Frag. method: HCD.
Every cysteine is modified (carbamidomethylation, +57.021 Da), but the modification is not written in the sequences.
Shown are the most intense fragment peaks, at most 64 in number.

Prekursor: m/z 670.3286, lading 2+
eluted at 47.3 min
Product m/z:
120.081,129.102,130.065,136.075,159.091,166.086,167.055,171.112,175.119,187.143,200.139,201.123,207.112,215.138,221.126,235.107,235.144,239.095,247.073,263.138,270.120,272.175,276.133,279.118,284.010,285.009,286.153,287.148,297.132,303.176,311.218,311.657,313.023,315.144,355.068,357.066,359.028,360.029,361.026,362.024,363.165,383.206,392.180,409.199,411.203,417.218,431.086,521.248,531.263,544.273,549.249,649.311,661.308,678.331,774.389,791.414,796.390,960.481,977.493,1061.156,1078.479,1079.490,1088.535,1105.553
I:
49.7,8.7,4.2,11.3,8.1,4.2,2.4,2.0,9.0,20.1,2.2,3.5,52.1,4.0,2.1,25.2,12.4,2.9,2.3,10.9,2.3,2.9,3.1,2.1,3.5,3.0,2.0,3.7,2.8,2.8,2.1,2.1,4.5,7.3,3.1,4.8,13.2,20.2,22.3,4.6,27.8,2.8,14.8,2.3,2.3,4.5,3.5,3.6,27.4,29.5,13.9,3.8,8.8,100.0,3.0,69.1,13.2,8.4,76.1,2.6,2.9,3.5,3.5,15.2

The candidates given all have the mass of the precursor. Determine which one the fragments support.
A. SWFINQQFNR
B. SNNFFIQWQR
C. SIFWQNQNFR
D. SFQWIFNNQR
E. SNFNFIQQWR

It's D: SFQWIFNNQR.

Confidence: 0.99
Peak assignments: 678.331 (y5); 977.493 (y7); 791.414 (y6); 207.112 (a2); 120.081 (F immonium); 363.165 (b3); 531.263 (y4); 235.107 (b2); 1105.553 (y8); 549.249 (b4); 175.119 (y1); 661.308 (y5-NH3); 159.091 (W immonium); 315.144 (int(QW)); 417.218 (y3); 287.148 (int(QW-CO)); 521.248 (a4); 1088.535 (y8-NH3); 276.133 (int(FQ)); 774.389 (y6-NH3); 303.176 (y2); 286.153 (y2-NH3)